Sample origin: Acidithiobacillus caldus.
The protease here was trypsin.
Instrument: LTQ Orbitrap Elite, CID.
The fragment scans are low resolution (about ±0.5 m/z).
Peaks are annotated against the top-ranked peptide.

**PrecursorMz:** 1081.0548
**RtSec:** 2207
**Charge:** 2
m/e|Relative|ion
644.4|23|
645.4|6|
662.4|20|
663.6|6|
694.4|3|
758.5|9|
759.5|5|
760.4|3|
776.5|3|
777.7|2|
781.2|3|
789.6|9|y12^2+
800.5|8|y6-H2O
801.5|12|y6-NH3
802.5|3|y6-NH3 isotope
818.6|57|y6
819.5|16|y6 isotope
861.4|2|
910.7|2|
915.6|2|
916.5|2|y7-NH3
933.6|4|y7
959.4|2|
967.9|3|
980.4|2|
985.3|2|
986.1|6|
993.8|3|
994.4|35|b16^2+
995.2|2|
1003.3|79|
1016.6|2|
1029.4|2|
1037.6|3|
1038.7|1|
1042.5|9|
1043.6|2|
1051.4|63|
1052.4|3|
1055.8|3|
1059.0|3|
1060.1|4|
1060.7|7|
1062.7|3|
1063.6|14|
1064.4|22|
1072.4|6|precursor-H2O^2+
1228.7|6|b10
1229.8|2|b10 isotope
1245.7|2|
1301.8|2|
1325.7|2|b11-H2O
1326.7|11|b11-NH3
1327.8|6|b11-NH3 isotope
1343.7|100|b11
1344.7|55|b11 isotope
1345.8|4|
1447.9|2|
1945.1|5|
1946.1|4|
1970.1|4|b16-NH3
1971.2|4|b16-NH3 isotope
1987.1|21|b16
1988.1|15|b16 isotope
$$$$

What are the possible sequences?
LNNLEYNPNRDPQVYRR
Certainty: 99%